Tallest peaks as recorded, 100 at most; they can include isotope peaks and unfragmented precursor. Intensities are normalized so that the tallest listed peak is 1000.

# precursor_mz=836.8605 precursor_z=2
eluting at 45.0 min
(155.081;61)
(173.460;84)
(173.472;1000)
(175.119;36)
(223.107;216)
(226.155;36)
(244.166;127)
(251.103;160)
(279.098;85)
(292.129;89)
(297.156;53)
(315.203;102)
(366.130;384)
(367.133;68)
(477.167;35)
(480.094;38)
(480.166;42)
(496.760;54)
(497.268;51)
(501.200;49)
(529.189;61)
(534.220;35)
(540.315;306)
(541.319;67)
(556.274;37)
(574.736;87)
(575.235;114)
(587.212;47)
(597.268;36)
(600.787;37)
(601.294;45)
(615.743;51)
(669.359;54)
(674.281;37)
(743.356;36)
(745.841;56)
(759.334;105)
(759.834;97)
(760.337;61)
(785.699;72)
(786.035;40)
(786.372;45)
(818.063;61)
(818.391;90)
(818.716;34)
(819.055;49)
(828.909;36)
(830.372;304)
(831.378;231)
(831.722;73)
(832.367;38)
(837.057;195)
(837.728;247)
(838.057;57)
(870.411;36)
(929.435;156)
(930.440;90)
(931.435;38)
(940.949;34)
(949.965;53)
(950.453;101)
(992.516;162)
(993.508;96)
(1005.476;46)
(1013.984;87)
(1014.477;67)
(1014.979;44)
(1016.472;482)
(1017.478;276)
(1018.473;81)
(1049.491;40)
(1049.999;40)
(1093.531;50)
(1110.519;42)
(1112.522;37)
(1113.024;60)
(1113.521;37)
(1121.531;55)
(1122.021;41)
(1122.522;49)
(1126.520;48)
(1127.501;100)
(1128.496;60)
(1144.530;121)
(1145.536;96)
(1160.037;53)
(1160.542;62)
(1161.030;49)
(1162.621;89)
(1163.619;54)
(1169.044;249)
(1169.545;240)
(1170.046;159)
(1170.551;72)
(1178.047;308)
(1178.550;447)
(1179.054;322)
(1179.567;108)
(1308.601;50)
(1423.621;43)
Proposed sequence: SYDYQSVC[Carboxymethyl]EPGAAPK, very strong, 99%
Chemical formula: C72H105N17O27S
Theoretical neutral mass: 1671.7087 Da
Share of listed intensity explained: 35%
Residues the ladder does not order: S1-Y2, P10-A12, P14-K15
Annotation:
a2+	223.107
y2-H2O+	226.155
y2+	244.166
b2+	251.103
int(PGAA)	297.156
y3+	315.203
b3+	366.130
b3+ 13C	367.133
int(SVC[Carboxymethyl]E)	477.167
a4+	501.200
b4+	529.189
y6+	540.315
y6+ 13C	541.319
y7+	669.359
y8+	830.372
y8+ 13C	831.378
y9+	929.435
y9+ 13C	930.440
y10+	1016.472
y10+ 13C	1017.478
y10+ 13C2	1018.473
y11-H2O+	1126.520
y11-NH3+	1127.501
y11-NH3+ 13C	1128.496
y11+	1144.530
y11+ 13C	1145.536

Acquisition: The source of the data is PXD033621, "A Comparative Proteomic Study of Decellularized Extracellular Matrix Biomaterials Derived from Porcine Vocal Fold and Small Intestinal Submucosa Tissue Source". Organism of origin: Sus scrofa. The sample: material: vocal fold; treatment: native (not decellularized). Proteolysis: trypsin. Mass spectrometer used: Orbitrap Fusion.